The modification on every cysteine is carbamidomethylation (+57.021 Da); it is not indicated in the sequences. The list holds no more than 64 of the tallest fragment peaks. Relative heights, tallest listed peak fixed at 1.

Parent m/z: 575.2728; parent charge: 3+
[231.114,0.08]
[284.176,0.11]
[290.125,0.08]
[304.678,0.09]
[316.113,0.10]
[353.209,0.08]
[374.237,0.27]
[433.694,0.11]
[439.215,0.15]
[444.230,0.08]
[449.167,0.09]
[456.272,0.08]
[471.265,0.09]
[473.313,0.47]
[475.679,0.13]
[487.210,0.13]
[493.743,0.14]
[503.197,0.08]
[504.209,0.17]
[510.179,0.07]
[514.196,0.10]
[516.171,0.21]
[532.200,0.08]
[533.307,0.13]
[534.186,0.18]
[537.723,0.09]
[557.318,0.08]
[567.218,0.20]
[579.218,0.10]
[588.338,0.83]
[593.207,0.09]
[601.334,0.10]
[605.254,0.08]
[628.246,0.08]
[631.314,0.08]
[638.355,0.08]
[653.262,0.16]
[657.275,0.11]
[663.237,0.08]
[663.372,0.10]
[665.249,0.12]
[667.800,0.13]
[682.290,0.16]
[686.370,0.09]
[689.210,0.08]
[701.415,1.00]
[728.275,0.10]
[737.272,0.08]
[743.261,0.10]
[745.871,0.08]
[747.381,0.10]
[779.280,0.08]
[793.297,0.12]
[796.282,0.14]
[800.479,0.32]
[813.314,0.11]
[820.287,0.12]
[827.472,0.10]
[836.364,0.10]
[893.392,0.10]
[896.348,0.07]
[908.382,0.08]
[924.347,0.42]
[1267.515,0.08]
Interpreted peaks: EAD internal (316.113); y3 (374.237); ADFD internal (449.167); y8-17^2 (456.272); y4 (473.313); b5-18 (516.171); b5 (534.186); y5 (588.338); b6-18 (663.237); y6 (701.415); b7 (796.282); y7 (800.479); a8 (896.348); b8 (924.347)
Leading candidate: MSEADFDQVIDVNLK
ID confidence: 90%
PTMs: none | Cleavages seen: 7 of 14

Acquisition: Sample source (organism): Flavobacterium johnsoniae. Digestion protease: trypsin. Acquisition instrument: timsTOF Pro.